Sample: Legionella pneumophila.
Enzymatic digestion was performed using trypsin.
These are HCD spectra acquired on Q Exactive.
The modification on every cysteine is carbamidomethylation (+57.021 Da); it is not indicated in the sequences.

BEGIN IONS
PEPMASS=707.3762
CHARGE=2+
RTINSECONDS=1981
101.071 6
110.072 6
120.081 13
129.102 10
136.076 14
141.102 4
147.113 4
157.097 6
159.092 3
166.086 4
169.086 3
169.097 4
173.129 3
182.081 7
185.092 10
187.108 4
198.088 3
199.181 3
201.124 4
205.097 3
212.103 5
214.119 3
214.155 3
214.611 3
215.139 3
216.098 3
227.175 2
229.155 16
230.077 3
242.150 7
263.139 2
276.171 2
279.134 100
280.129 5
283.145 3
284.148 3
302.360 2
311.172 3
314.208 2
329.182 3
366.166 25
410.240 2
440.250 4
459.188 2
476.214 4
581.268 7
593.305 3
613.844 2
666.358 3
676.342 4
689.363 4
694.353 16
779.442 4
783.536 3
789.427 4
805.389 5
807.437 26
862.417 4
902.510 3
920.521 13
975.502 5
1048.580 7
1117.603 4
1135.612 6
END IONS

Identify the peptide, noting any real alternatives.
LTHNDLLIQSPY
Conf.: secure, 98%

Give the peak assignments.
y1 182.08, y2 279.13, y3 366.17, b2 215.14, b5 581.27, b6 694.35, b7 807.44, b8 920.52, b9 1048.58, b10 1135.61, y4-H2O 476.21, b6-H2O 676.34, b7-H2O 789.43, b8-H2O 902.51, b10-H2O 1117.60, a6 666.36, a7 779.44, internal SP-CO 157.10, internal SP 185.09, internal QS-H2O 198.09, internal LL-CO 199.18, internal IQ-CO 214.16, internal QS 216.10, internal LL 227.18, internal ND 230.08, internal IQ 242.15, internal IQS-H2O 311.17, internal IQS 329.18, immonium Q 101.07, immonium H 110.07, immonium Y 136.08

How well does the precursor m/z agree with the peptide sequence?
The calculated m/z is 707.3723, so the error is +5.6 ppm.

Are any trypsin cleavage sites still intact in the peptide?
There are none.

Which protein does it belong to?
Endolytic murein transglycosylase (yceG, A0A378K454), residues 257 to 268; it is shared, with other genes numbering 1.